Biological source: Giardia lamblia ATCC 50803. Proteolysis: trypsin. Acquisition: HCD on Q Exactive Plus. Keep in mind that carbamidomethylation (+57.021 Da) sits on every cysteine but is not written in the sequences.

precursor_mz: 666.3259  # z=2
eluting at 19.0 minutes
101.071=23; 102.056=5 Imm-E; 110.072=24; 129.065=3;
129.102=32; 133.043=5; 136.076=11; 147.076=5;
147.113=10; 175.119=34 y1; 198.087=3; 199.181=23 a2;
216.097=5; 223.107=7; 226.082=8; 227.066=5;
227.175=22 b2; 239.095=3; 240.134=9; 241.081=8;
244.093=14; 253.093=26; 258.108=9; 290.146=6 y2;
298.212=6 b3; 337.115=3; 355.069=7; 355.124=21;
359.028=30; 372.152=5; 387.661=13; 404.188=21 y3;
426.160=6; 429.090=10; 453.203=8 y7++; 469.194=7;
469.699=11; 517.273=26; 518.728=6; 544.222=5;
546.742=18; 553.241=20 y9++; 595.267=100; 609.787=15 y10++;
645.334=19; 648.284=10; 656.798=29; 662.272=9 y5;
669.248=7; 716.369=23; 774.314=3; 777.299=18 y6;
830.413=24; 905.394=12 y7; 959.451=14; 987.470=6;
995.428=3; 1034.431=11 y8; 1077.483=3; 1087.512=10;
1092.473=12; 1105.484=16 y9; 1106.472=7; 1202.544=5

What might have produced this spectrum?
LLAEKDEENDR
Estimated probability: 0.99

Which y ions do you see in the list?
y1, y2, y3, y5, y6, y7, y8, y9 and y10.

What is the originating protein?
Uncharacterized protein (GL50803_006464, A8B467, Giardia intestinalis), residues 1079 to 1089.

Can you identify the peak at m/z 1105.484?
m/z 1105.484 corresponds to y9, i.e. the last 9 residues (AEKDEENDR), charge 1+.

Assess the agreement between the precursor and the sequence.
The calculated value is m/z 666.3255, and the resulting error is +0.6 ppm.